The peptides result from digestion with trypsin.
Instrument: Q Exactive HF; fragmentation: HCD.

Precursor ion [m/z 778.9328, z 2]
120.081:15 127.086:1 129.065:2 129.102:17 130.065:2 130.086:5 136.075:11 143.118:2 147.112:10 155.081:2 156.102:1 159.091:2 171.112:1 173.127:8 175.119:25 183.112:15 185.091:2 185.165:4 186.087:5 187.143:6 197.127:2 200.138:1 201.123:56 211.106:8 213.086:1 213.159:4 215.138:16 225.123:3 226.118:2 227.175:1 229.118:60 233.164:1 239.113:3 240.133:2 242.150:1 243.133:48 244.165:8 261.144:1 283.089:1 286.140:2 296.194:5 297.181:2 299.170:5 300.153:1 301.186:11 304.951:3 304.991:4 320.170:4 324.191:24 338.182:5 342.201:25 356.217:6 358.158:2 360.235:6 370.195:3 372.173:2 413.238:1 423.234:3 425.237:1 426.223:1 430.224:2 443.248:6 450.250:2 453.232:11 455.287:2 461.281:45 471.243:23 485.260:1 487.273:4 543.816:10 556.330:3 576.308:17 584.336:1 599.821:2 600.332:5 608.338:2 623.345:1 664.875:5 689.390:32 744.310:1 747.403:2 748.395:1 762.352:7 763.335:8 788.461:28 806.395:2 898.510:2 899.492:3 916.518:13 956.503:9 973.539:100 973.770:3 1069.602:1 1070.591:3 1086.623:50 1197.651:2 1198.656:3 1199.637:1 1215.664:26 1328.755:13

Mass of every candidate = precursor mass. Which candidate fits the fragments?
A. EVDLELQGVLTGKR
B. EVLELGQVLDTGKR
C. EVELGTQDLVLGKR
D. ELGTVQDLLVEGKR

B - EVLELGQVLDTGKR.

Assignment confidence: very high
Annotation: y1+ (175.119) | y3+ (360.235) | y4+ (461.281) | y5+ (576.308) | y6+ (689.390) | y7+ (788.461) | y8+ (916.518) | y9+ (973.539) | y9++ (487.273) | y10+ (1086.623) | y10++ (543.816) | y11+ (1215.664) | y11++ (608.338) | y12+ (1328.755) | y12++ (664.875) | b2+ (229.118) | b3+ (342.201) | b4+ (471.243) | y8-H2O+ (898.510) | y8-NH3+ (899.492) | y8-NH3++ (450.250) | y10-NH3+ (1069.602) | y11-NH3++ (599.821) | b2-H2O+ (211.106) | b3-H2O+ (324.191) | b4-H2O+ (453.232) | a2+ (201.123) | a4+ (443.248) | internal-LG-CO (143.118) | internal-LG (171.112) | internal-VL-CO (185.165) | internal-GQ (186.087) | internal-VL (213.159) | internal-LE-CO (215.138) | internal-LE-H2O (225.123) | internal-LE (243.133) | internal-LGQ (299.170) | internal-ELG (300.153) | internal-LEL (356.217) | internal-LELG (413.238) | internal-VLEL (455.287)